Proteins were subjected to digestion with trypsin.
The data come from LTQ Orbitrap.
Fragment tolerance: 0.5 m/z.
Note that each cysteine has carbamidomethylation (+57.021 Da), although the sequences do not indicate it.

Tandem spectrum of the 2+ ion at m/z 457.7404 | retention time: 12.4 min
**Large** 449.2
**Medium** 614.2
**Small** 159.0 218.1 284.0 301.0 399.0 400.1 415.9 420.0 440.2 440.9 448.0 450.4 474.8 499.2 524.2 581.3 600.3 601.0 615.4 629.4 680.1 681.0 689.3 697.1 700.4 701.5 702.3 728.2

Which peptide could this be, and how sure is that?
* WNDPAIAK (prob. 98%)

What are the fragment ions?
218.1 → y2
284.0 → b2-17
301.0 → b2
399.0 → b3-17
415.9 → b3
499.2 → y5
614.2 → y6
615.4 → y6+i
697.1 → b6
728.2 → y7